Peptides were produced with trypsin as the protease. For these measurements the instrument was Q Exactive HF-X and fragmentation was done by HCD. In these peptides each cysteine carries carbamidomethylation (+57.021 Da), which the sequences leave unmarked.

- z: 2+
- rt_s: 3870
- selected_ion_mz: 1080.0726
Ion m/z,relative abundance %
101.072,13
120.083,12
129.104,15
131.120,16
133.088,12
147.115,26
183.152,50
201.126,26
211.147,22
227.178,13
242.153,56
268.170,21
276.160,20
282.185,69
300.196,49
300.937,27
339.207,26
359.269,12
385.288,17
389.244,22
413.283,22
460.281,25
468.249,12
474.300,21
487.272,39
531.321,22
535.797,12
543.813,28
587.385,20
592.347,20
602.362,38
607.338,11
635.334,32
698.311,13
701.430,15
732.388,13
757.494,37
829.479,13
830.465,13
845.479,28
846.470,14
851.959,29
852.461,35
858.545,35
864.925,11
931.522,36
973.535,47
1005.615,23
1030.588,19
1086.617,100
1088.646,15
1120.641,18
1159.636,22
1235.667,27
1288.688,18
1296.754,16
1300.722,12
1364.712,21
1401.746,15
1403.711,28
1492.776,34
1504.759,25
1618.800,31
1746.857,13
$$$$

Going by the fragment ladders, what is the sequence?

The precursor ion (m/z 1080.0726, charge 2+) has a neutral mass of 2158.131 Da.

y series (read from the C-terminus; start 19.018, water plus a proton):
y1 147.115: +128.097 = K
y2 276.160: +129.045 = E
y3 389.244: +113.084 = L/I
y4 460.281: +71.037 = A
y5 531.321: +71.040 = A
y6 602.362: +71.041 = A
y7 701.430: +99.068 = V
y8 830.465: +129.035 = E
y9 931.522: +101.057 = T
y10 1030.588: +99.066 = V
y11 1159.636: +129.048 = E
y12 1288.688: +129.052 = E
y13 1403.711: +115.023 = D
y14 1504.759: +101.048 = T
y15 1618.800: +114.041 = N
y16 1746.857: +128.057 = Q
Gap from the last y ion to MH+: 412.28 = an open gap

b fragments, read from the N-terminus, starting with one proton (1.007):
b? 300.196: +299.189 = an open gap
b? 413.283: +113.087 = L/I

So far the sequence reads [299.189]LQNTDEEVTEVAAALEK, with masses in place of the unread parts. L stands for leucine or isoleucine, which have the same mass.

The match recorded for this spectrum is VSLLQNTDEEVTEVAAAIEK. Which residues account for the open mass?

Gap 299.189 -> VSL (299.185)
The peptide's calculated mass is 2158.101 Da.

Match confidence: 99%
Assignments:
101.072  imm. Q
129.104  y_1-H2O
147.115  y_1
242.153  internal-VAA
276.160  y_2
282.185  b_3-H2O
300.196  b_3
385.288  a_4
389.244  y_3
413.283  b_4
460.281  y_4
531.321  y_5
602.362  y_6
701.430  y_7
830.465  y_8
864.925  y_16-H2O++
931.522  y_9
1030.588  y_10
1159.636  y_11
1288.688  y_12
1403.711  y_13
1504.759  y_14
1618.800  y_15
1746.857  y_16